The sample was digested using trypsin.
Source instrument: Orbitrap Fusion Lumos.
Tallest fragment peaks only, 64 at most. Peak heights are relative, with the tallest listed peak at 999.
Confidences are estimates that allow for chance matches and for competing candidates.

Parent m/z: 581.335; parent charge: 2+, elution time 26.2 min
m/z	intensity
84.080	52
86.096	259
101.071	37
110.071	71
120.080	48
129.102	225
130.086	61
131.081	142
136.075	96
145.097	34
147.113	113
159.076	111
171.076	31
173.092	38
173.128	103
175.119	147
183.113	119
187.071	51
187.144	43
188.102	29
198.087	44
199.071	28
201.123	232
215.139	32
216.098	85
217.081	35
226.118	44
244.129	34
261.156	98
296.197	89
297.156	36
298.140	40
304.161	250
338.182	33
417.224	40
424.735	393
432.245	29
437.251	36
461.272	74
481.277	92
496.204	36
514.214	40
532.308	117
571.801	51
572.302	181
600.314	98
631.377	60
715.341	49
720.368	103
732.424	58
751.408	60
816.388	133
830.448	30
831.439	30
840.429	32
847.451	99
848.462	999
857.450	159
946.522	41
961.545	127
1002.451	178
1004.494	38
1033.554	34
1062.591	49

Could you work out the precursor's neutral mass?
Using (m/z − 1.00728) × 2, the mass is 1160.655 Da.

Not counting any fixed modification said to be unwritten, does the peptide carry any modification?
None to report.

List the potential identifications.
#1 VTIPYRPSTK, confident

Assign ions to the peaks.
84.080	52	immonium K-NH3
86.096	259	immonium L/I
101.071	37	none
110.071	71	none
120.080	48	none
129.102	225	y1-H2O
130.086	61	y1-NH3
131.081	142	none
136.075	96	immonium Y
145.097	34	none
147.113	113	y1
159.076	111	none
171.076	31	none
173.092	38	none
173.128	103	a2
175.119	147	none
183.113	119	b2-H2O
187.071	51	none
187.144	43	int TI-CO
188.102	29	none
198.087	44	none
199.071	28	none
201.123	232	b2
215.139	32	int TI
216.098	85	none
217.081	35	none
226.118	44	none
244.129	34	none
261.156	98	none
296.197	89	b3-H2O
297.156	36	none
298.140	40	none
304.161	250	none
338.182	33	none
417.224	40	int PYR
424.735	393	y7(2+)
432.245	29	y4
437.251	36	none
461.272	74	none
481.277	92	y8(2+)
496.204	36	none
514.214	40	none
532.308	117	none
571.801	51	none
572.302	181	none
600.314	98	none
631.377	60	none
715.341	49	none
720.368	103	none
732.424	58	none
751.408	60	y6
816.388	133	none
830.448	30	y7-H2O
831.439	30	y7-NH3
840.429	32	none
847.451	99	none
848.462	999	y7
857.450	159	none
946.522	41	none
961.545	127	y8
1002.451	178	none
1004.494	38	none
1033.554	34	none
1062.591	49	y9

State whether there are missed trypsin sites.
Zero missed sites.

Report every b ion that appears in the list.
b2.

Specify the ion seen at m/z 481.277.
The ion observed at m/z 481.277 is y8(2+). It represents the last 8 residues (IPYRPSTK), charge 2+.

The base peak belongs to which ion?
m/z: 848.462 | Ion: y7 | Description: the last 7 residues (PYRPSTK), charge 1+